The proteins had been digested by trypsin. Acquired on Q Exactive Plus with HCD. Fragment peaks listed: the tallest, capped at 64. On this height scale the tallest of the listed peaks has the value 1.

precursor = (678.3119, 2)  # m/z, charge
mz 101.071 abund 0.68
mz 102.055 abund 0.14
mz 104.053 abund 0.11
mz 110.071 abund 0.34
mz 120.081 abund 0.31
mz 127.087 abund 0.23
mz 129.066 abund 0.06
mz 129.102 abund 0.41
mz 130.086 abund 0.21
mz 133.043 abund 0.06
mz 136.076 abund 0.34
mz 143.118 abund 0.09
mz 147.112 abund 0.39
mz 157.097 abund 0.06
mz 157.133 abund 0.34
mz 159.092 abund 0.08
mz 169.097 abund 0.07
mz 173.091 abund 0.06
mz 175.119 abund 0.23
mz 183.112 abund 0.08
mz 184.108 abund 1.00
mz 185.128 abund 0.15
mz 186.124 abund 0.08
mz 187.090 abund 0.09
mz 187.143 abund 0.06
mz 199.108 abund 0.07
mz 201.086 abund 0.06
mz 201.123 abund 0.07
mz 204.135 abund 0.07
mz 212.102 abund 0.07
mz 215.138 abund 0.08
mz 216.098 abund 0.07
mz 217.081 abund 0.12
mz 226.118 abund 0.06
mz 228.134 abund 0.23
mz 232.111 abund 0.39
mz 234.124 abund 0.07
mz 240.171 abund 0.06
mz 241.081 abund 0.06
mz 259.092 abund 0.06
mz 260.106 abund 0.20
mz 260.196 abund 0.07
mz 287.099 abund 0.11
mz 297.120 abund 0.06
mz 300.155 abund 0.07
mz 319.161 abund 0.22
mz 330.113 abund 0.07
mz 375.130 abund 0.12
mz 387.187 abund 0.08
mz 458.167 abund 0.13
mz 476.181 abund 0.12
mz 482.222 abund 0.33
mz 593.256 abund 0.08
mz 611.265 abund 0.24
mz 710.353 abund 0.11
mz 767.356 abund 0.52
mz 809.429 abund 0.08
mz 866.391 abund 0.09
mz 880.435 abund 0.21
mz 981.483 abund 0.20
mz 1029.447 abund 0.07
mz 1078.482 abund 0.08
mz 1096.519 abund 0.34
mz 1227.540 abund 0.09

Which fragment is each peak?
101.071,a1
102.055,immonium E
104.053,immonium M
129.066,b1
129.102,y1-H2O
130.086,y1-NH3
136.076,immonium Y
147.112,y1
157.097,int. GV
187.143,int. TL-CO
215.138,int. TL
217.081,int. DT
232.111,a2
260.106,b2
319.161,y3
375.130,b3
387.187,int. DTLG
458.167,b4-H2O
476.181,b4
482.222,y4
593.256,y5-H2O
611.265,y5
767.356,y7
880.435,y8
981.483,y9
1096.519,y10
1227.540,y11

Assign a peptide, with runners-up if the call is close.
{"[+57.0215]-AMDTLGVEYGDK": "85%"}

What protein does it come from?
Guanine nucleotide-binding protein G(o) subunit alpha (Gnao1, P18872), residues 87 to 98.

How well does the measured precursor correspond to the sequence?
The expected m/z is 678.3110, making the error +1.3 ppm.

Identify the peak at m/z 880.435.
What appears at m/z 880.435 is y8, namely the last 8 residues (LGVEYGDK), charge 1+.